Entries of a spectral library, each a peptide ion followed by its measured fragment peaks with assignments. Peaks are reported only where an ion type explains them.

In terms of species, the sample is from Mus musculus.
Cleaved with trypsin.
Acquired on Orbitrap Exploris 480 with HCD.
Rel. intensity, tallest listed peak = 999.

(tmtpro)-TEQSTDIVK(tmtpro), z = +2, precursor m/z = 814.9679
406.261 -> I=190 "b1+"
451.318 -> I=991 "y1+"
535.303 -> I=251 "b2+"
550.387 -> I=306 "y2+"
663.361 -> I=289 "b3+"
663.470 -> I=322 "y3+"
750.394 -> I=230 "b4+"
778.498 -> I=227 "y4+"
879.545 -> I=201 "y5+"
966.466 -> I=999 "b6+"
966.577 -> I=177 "y6+"
1079.550 -> I=620 "b7+"
1178.617 -> I=308 "b8+"
Match probability: 99%

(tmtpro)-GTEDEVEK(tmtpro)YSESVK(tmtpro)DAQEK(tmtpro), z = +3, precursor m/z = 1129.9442
305.213 -> I=385 "tag ion"
362.234 -> I=82 "b1+"
451.318 -> I=512 "y1+"
463.282 -> I=76 "b2+"
580.361 -> I=272 "y2+"
592.324 -> I=131 "b3+"
663.895 -> I=88 "y6++"
691.391 -> I=43 "y3-NH3+"
707.351 -> I=564 "b4+"
708.418 -> I=235 "y3+"
713.427 -> I=44 "y7++"
748.906 -> I=187 "b8++"
756.945 -> I=113 "y8++"
779.456 -> I=999 "y4+"
808.397 -> I=51 "a5+"
821.466 -> I=46 "y9++"
830.438 -> I=110 "b9++"
836.393 -> I=364 "b5+"
864.985 -> I=70 "y10++"
876.472 -> I=45 "y5-H2O+"
894.482 -> I=442 "y5+"
907.466 -> I=60 "a6+"
935.461 -> I=244 "b6+"
938.473 -> I=146 "b11++"
946.511 -> I=48 "y11++"
972.985 -> I=66 "b12-H2O++"
981.990 -> I=112 "b12++"
1031.523 -> I=50 "b13++"
1064.502 -> I=313 "b7+"
1123.941 -> I=239 "prec-H2O+++"
1162.664 -> I=127 "y12++"
1227.188 -> I=70 "y13++"
1247.675 -> I=112 "b14++"
1276.719 -> I=74 "y14++"
1296.685 -> I=52 "b15-NH3++"
1305.188 -> I=412 "b15++"
1326.784 -> I=307 "y6+"
1340.705 -> I=77 "b16++"
1341.238 -> I=161 "y15++"
1404.736 -> I=121 "b17++"
1425.853 -> I=76 "y7+"
1469.256 -> I=130 "b18++"
1496.803 -> I=198 "b8+"
1512.885 -> I=207 "y8+"
1641.933 -> I=63 "y9+"
1659.868 -> I=147 "b9+"
1728.964 -> I=160 "y10+"
1746.899 -> I=51 "b10+"
1875.938 -> I=112 "b11+"
1892.020 -> I=124 "y11+"
1962.974 -> I=48 "b12+"
2062.042 -> I=51 "b13+"
Match probability: 99%

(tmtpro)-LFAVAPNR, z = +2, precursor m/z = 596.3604
158.092 -> I=212 "y1-NH3+"
175.118 -> I=700 "y1+"
229.129 -> I=224 "y4++"
272.134 -> I=302 "y2-NH3+"
305.212 -> I=116 "tag ion"
318.179 -> I=105 "int FAV"
369.186 -> I=736 "y3-NH3+"
386.213 -> I=504 "y3+"
389.217 -> I=78 "int FAVA"
390.302 -> I=224 "a1+"
418.297 -> I=491 "b1+"
440.223 -> I=398 "y4-NH3+"
457.250 -> I=337 "y4+"
556.317 -> I=143 "y5+"
565.364 -> I=400 "b2+"
608.406 -> I=94 "a3+"
627.354 -> I=276 "y6+"
636.402 -> I=999 "b3+"
707.474 -> I=116 "a4+"
735.471 -> I=600 "b4+"
774.422 -> I=609 "y7+"
806.506 -> I=482 "b5+"
Match probability: 99%

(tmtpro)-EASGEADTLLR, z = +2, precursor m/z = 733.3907
158.092 -> I=89 "y1-NH3+"
175.118 -> I=469 "y1+"
271.175 -> I=129 "y2-NH3+"
288.203 -> I=97 "y2+"
305.213 -> I=89 "tag ion"
401.285 -> I=86 "y3+"
434.256 -> I=223 "b1+"
502.333 -> I=999 "y4+"
505.292 -> I=100 "b2+"
592.324 -> I=69 "b3+"
600.334 -> I=86 "y5-NH3+"
617.356 -> I=54 "y5+"
649.346 -> I=91 "b4+"
688.395 -> I=178 "y6+"
724.386 -> I=47 "prec-H2O++"
778.388 -> I=137 "b5+"
849.425 -> I=57 "b6+"
874.461 -> I=61 "y8+"
964.452 -> I=185 "b7+"
1032.529 -> I=298 "y10+"
1047.488 -> I=103 "b8-H2O+"
1065.499 -> I=91 "b8+"
Match probability: 99%